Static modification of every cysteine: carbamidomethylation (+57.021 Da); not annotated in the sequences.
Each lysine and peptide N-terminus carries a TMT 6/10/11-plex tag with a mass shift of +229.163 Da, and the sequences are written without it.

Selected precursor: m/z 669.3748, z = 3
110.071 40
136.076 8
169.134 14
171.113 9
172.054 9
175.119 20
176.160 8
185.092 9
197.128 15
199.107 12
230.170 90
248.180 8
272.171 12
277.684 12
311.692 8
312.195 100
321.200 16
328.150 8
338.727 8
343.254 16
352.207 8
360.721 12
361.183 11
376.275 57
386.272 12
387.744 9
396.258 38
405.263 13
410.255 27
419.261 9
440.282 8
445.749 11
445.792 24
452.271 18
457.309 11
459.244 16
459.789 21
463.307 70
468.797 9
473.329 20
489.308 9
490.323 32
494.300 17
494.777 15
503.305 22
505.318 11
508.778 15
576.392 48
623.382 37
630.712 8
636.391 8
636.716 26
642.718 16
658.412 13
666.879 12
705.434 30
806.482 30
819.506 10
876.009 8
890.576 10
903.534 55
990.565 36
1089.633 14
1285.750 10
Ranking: {"RAPS[+79.9663]PVVSPTELSK": "firm"}
Theoretical neutral mass: 2005.1015 Da | Mass error: +0.5 ppm | Share of listed intensity explained: 66% | Bond coverage: 12 of 13 | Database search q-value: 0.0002 | Precursor neutral mass: 2005.103 Da | Stretches of unproven order: P5-V6
Fragment assignments:
int(PV-CO) 169.134
int(PT-CO) 171.113
int(SP) 185.092
int(PV) 197.128
int(PT) 199.107
cleaved tag 230.170
b3++ 277.684
b4-H3PO4++ 312.195
int(PTE) 328.150
b5-H3PO4++ 360.721
b4++ 361.183
y1 376.275
b1 386.272
b6-H3PO4++ 410.255
b2-NH3 440.282
y6++ 452.271
b2 457.309
b6++ 459.244
b7-H3PO4++ 459.789
y2 463.307
b8-H3PO4++ 503.305
b7++ 508.778
y3 576.392
b4-H3PO4 623.382
precursor-H3PO4+++ 636.716
b11-H3PO4++ 666.879
y4 705.434
y5 806.482
b6-H3PO4 819.506
y6 903.534
y7 990.565
y8 1089.633
y10 1285.750

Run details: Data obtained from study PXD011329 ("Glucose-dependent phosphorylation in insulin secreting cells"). In terms of species, the sample is from Rattus norvegicus. Conditions of this sample: strain: INS-1E; material: cell lysate; medium: Krebs-Ringer bicarbonate HEPES buffer; extract: TiO2 phosphopeptide-enriched; multiplexed conditions: high glucose 16.7 mM and low glucose 2.5 mM at 5, 30 and 60 min. Digestion enzyme: trypsin. For these measurements the instrument was LTQ Orbitrap Elite.